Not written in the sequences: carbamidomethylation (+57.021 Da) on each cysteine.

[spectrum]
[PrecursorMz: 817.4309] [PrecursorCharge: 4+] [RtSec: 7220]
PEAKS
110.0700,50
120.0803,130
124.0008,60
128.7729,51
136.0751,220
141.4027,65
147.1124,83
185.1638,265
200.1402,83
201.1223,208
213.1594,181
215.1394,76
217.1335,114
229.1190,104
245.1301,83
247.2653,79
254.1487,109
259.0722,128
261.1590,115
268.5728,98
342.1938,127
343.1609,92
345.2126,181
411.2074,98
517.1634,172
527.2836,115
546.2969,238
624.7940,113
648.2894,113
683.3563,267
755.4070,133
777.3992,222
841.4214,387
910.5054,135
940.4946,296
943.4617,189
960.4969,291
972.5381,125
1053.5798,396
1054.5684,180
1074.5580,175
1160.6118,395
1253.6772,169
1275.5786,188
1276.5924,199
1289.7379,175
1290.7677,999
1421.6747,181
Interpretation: VIPFWTDHISQYLLDGQTVLVSAHGNSIR (highly likely)
Mods: none; Chemical formula: C149H228N40O43; Calculated mass: 3265.6884 Da; Organism: Staphylococcus aureus; Neutral mass: 3265.694 Da
Fragment matches:
y5 546.30
y6 683.36
y8 841.42
y9 940.49
y10 1053.58
y10(2+) 527.28
y12 1253.68
y15(2+) 777.40
b2 213.16
b16(2+) 943.46
a2 185.16
imm. H 110.07
imm. F 120.08
imm. Y 136.08

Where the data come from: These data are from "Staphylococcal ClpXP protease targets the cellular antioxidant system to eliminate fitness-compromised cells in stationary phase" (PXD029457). The sample comes from Staphylococcus aureus. Protease used: trypsin. Acquisition instrument: Orbitrap Fusion Lumos.